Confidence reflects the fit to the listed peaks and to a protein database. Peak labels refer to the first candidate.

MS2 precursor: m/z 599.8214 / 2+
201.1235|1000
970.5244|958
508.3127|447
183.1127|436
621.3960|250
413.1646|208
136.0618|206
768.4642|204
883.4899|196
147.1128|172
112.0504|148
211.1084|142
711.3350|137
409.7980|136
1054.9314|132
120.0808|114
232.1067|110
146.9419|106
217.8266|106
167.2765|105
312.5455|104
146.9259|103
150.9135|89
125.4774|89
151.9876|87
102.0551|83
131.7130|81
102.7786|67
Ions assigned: 147.1128 -> y1 +K, 508.3127 -> y4 +TFL, 621.3960 -> y5 +I, 768.4642 -> y6 +F, 883.4899 -> y7 +D, 970.5244 -> y8 +S, 211.1084 -> b2-H2O, 413.1646 -> b4-H2O, 102.0551 -> a1, 201.1235 -> a2, 120.0808 -> imm(F)
Ranked matches: {"EVSDFITFLK": "firm"}
Modified residues: none | Precursor error: +0.1 ppm | Bonds covered: 6 of 9 | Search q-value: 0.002 | Protein match: Protein disulfide-isomerase (A0A913YKW8) | Location: 1299-1308 | Protein's organism: Exaiptasia diaphana

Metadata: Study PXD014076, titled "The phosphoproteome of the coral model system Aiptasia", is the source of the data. Sample from Exaiptasia diaphana. Urea lysis, FASP trypsin/Lys-C digestion, high pH reversed-phase fractionation, TiO2 phosphopeptide enrichment, nanoLC on C18 with Q Exactive HF (DDA) or Orbitrap Fusion Lumos (DIA). Recorded for this sample: material: whole anemones; extract: TiO2 phosphopeptide enrichment after high pH fractionation. Proteolysis was carried out with trypsin. Multiply charged fragments may be listed at their singly charged m/z, since the data were charge-deconvoluted.